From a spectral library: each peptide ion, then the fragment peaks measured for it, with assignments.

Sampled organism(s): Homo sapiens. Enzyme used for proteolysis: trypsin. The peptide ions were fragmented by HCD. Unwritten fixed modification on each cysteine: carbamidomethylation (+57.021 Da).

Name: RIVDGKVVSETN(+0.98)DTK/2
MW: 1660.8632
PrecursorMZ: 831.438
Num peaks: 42
102.055 50 E immonium
111.145 51
129.102 568 y1-H2O
137.117 218
147.113 111 y1
158.925 50
181.139 58
200.103 275
226.163 51
230.150 70 y2-H2O
248.160 952 y2
253.904 48
298.140 48
325.110 54
363.186 487 y3
388.526 51
478.214 303 y4
484.287 999 b4
579.263 288 y5
612.449 45
627.357 49
650.850 53
707.864 282 b13^2+
712.467 69
730.885 54
753.000 59
756.350 55
759.379 54
768.467 102 b7
795.340 202 y7
822.431 587 precursor-H2O^2+
827.439 57
867.545 269 b8
894.409 63 y8
965.545 65
1018.542 70
1083.625 177 b10
1166.659 67 b11-H2O
1178.591 246 y11
1299.704 349 b12
1300.680 192
1414.712 305 b13
Certainty: very high, 99%

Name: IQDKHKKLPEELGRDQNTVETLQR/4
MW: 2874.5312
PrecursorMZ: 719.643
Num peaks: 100
127.039 100
129.102 290
145.050 87
147.113 87
167.053 93
175.119 112 y1
242.150 167 b2
253.093 87
288.118 84
401.204 88
429.088 114
439.765 144 b7^2+
444.301 103
444.439 77
444.503 134
444.548 340
444.579 354
445.719 131
485.270 67 b4
487.301 194 b8-H2O^2+
496.307 956 b8^2+
609.351 71 b10^2+
628.985 704 y16^3+
646.352 293 y5
653.066 76
666.681 126 y17^3+
666.872 73
680.355 184 y11^2+
681.021 167
681.355 254
689.362 87
691.363 150
691.617 156
693.092 266
693.345 101
698.364 115
701.625 83
704.591 67
705.057 69
705.379 259
705.623 115
707.353 98
708.635 122
708.865 86 y12^2+
709.133 136
709.380 197 y18^3+
710.869 79
711.049 143 b18^3+
711.137 102
711.383 211 b18^3+ isotope
712.952 72
713.363 77
713.690 235
714.347 90
714.878 85
715.143 331 precursor-H2O^4+
715.388 931 precursor-NH3^4+
715.642 476 precursor-NH3^4+ isotope
718.036 98
730.417 69 b12^2+
732.343 80
740.356 106
744.074 74 b19^3+
744.403 206
745.422 72 y6
752.072 86 y19^3+
752.740 70
754.361 70
765.405 103 y13^2+
765.909 170 y13^2+ isotope
776.423 82
776.497 96
787.084 93 b20^3+
787.758 95
797.762 222 y20^3+
798.432 287
809.228 71
820.765 75 b21^3+
821.440 79
824.430 69
829.927 165 y14^2+
830.370 75
837.068 79
840.463 146 y21^3+
841.644 71
870.416 76
878.526 92 b7
878.803 323 y22^3+
879.139 707 y22^3+ isotope
894.453 163 y15^2+
895.441 72
897.963 69
901.470 115
921.823 107
938.481 79
942.975 999 y16^2+
952.507 93
952.995 87
991.608 252 b8
999.516 177 y17^2+
Certainty: very high, 99%

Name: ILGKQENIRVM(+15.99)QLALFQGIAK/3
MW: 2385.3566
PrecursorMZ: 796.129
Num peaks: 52
110.072 36
120.082 231 F immonium
129.103 999 y1-H2O
130.087 90 y1-NH3
136.076 125
147.113 201 y1
156.076 49
169.098 61
170.240 50
171.115 42 int LG
186.124 622 int GK
199.109 60
199.181 594 a2
200.140 98 y2-H2O
207.115 62
218.151 414 y2
227.175 182 b2
243.883 51
246.158 73
276.137 77 int FQ
294.254 60
379.902 54
388.258 298 y4
487.779 70
516.316 75 y5
522.347 73 b5-H2O
540.354 121 b5
641.344 71 b11-NH3^2+
663.386 269 y6
669.276 76
669.398 72 b6
686.383 80
721.077 277
746.429 88
774.796 109 precursor-CH4SO^3+
776.453 121 y7
805.957 260 b14^2+
847.503 291 y8
893.021 76
924.523 229
947.544 98
956.042 206 y17-CH4SO^2+
956.548 333 y17-CH4SO^2+ isotope
957.062 137
980.030 118
988.047 235 y17^2+
988.531 394
1028.586 109 b18^2+
1048.605 266 y19-CH4SO^2+
1049.108 510 y19-CH4SO^2+ isotope
1080.602 360 y19^2+
1912.919 78
Certainty: very high, 99%